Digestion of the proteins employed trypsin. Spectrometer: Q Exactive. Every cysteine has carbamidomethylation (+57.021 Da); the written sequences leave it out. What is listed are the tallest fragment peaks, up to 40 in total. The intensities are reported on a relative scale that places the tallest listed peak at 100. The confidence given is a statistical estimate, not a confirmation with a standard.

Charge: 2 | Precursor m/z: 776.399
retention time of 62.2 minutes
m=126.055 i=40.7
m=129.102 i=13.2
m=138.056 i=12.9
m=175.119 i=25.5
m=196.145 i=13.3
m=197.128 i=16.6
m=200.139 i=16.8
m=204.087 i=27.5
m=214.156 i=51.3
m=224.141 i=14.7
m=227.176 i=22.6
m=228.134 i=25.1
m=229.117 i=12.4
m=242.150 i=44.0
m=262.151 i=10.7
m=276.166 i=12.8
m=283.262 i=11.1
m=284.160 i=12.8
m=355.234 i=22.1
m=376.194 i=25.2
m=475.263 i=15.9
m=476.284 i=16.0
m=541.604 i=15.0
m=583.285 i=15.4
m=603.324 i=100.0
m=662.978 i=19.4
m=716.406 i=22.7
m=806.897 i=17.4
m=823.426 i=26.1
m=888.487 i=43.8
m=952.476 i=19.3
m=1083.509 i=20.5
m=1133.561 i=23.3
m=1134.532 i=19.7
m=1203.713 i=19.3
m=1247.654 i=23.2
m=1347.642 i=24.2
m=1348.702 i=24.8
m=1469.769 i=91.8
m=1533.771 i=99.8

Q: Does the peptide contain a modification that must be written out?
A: Yes, oxidation on M8.

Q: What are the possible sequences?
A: {"QLLNMESM(ox)ISLTR": "99%"}

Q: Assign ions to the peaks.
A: a2 = 214.16; b2 = 242.15; y7 = 823.43; y1 = 175.12; y10-CH4SO = 1133.56; b3 = 355.23; y9 = 1083.51; y8 = 952.48; y4 = 476.28; b5-NH3 = 583.29; b2-H2O = 224.14; y2 = 276.17

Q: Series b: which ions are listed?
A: b2 and b3.

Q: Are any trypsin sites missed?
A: No missed cleavages.

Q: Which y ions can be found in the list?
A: y1, y2, y4, y7, y8 and y9.